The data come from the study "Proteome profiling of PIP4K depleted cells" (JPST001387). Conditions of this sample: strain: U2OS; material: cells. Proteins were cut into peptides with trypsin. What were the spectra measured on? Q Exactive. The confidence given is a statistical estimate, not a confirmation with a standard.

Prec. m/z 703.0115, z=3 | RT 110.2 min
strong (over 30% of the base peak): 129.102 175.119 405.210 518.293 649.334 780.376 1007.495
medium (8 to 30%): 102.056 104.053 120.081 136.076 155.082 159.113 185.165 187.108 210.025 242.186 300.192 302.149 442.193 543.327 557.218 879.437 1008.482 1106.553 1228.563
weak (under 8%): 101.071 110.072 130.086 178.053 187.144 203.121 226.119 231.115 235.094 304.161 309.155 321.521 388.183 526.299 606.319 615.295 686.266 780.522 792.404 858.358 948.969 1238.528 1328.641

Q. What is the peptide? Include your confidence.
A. KLPGFPTQDDEVMMLTER, confident

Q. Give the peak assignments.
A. imm. Q (101.071) | imm. E (102.056) | imm. M (104.053) | imm. F (120.081) | PG internal (155.082) | y_1 (175.119) | VM-CO internal (203.121) | VM internal (231.115) | b_2 (242.186) | PGF internal (302.149) | y_2 (304.161) | y_3-NH3 (388.183) | y_3 (405.210) | PTQD internal (442.193) | y_4 (518.293) | b_5-NH3 (526.299) | b_5 (543.327) | PTQDD internal (557.218) | y_5 (649.334) | PTQDDE internal (686.266) | y_6 (780.376) | y_7 (879.437) | y_8 (1008.482) | y_10 (1238.528)